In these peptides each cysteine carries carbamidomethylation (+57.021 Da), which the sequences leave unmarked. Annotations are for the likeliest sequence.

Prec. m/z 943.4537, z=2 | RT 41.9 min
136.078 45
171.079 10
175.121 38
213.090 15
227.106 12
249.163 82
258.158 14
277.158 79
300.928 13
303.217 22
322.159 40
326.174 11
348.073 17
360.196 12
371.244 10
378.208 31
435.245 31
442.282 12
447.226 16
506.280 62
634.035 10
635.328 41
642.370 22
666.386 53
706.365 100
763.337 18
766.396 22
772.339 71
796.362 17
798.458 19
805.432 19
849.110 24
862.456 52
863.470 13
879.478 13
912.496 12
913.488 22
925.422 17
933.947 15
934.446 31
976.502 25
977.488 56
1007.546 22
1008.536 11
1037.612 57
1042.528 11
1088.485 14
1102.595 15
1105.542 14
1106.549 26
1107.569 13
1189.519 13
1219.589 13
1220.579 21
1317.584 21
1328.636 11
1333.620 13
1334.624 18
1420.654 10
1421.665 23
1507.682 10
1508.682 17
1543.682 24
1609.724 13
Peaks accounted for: {"y6": 706.365, "a2": 249.163, "b2": 277.158, "y4": 506.280, "y8": 862.456, "immonium Y": 136.078, "y5": 635.328, "y2": 322.159, "y1": 175.121, "y3": 435.245, "precursor-NH3²⁺": 934.446, "b3": 378.208, "y10+i": 1106.549, "y9": 976.502, "y13+i": 1421.665, "y8-CH4SO": 798.458, "y7": 805.432, "y12+i": 1334.624, "b7-NH3": 763.337, "y15-NH3²⁺": 796.362, "b4-H2O": 447.226, "precursor-H2O²⁺": 933.947, "y10": 1105.542, "y2-CH4SO": 258.158, "y11": 1219.589, "y12": 1333.620, "b3-H2O": 360.196, "y9-CH4SO": 912.496, "y4-CH4SO": 442.282, "y3-CH4SO": 371.244, "y13": 1420.654}
Best hit: YLTSSNNENGVAEAIM[Oxidation]R via the M+1 peak
Probability: 90%
Modified residues: oxidation on M16
Bonds covered: 15 of 16
Stretches of unproven order: Y1-L2

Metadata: The digesting enzyme was trypsin. How were the spectra acquired? On Q Exactive HF-X, using HCD.